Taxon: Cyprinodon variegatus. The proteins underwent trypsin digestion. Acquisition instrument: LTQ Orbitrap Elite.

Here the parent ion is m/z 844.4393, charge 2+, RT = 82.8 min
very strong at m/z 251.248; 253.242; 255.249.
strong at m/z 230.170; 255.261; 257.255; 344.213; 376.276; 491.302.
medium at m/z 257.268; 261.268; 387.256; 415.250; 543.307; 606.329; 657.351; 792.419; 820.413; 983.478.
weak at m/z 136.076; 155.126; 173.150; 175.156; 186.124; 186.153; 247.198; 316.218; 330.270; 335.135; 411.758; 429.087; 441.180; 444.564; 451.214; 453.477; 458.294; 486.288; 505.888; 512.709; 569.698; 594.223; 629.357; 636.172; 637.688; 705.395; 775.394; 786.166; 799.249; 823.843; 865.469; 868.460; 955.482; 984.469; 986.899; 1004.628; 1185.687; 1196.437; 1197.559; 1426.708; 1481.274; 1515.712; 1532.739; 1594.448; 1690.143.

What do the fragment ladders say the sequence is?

Precursor: m/z 844.4393; charge: 2+; neutral mass: 1686.864 Da.

Take water plus a proton (19.018) as the start and read the y series from the C-terminus:
y1 376.276: +357.258 = K(+229.16)
y2 491.302: +115.026 = D
y3 606.329: +115.027 = maybe D
y4 705.395: +99.066 = V
y5 868.460: +163.065 = Y
From the last y ion to the intact peptide (MH+): 819.41 = a gap of unknown composition

Reading from the N-terminal end, the b series starts at a proton (1.007):
b1 344.213: +343.206 = N with the terminal +229.16
b2 415.250: +71.037 = A
b3 486.288: +71.038 = A
b4 543.307: +57.019 = G
b5 657.351: +114.044 = N
b6 820.413: +163.062 = Y
b7 983.478: +163.065 = Y

These steps get as far as [TMT6plex]-NAAGNYYV[115.027]DK[TMT6plex], leaving the gaps open.

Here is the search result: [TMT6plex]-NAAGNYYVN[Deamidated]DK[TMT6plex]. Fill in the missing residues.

Gap 115.027 -> N[Deamidated] (115.027)
Whole peptide: calculated 1686.862 Da, measured 1686.864.

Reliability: 99%
Marked peaks: cleaved tag (230.170), y2 (491.302), y1 (376.276), b1 (344.213), y3 (606.329), b5 (657.351), b2 (415.250), b6 (820.413), a6 (792.419), a2 (387.256), b7 (983.478), b4 (543.307), b3 (486.288), a1 (316.218), Y immonium (136.076), a5 (629.357), y5 (868.460), a7 (955.482), internal GNY (335.135), y4 (705.395), a3 (458.294), internal NYY (441.180)